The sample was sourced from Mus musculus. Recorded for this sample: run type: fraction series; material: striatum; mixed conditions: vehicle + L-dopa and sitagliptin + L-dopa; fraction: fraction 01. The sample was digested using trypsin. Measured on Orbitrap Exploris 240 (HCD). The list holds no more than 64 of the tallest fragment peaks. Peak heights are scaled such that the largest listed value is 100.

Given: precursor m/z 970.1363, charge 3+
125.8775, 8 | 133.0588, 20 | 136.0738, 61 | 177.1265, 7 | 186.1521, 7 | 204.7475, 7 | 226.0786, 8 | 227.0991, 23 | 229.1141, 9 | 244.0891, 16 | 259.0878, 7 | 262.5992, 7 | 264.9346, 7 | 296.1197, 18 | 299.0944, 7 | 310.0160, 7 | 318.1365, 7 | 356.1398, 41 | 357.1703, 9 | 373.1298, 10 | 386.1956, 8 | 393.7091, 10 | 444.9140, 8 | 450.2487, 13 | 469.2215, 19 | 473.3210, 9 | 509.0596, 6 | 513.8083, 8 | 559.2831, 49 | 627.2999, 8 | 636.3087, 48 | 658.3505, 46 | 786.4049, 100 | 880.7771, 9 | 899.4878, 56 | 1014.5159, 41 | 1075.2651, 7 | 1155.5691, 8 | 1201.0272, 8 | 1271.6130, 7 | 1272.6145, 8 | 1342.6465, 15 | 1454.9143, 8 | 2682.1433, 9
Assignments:
- y1, 133.0588
- imm Y, 136.0738
- int. PE, 227.0991
- int. ID, 229.1141
- int. DQ, 244.0891
- int. EE, 259.0878
- y2, 296.1197
- int. PEE, 356.1398
- int. QID, 357.1703
- int. DQE, 373.1298
- int. LPEE, 469.2215
- b3, 559.2831
- b4, 658.3505
- b5, 786.4049
- b6, 899.4878
- b7, 1014.5159
- b9, 1271.6130
- b9 M+1, 1272.6145
- b10, 1342.6465
Possible sequences: {"[+229.1629]-DVDVQIDQEAYLPEEIAGGVEIYN": 0.90}
Mods: a TMT 6/10/11-plex tag on the N-terminus | Molecular formula: C126[13C]4H199N28[15N]O46 | Error: -12.3 ppm | Intensity explained: 70% | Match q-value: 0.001 | From protein: V-type proton ATPase subunit E 1 (Atp6v1e1, P50518) | Position in protein: 162-185 | Stretches of unproven order: D1-D3, Q8-E9, Y11-I22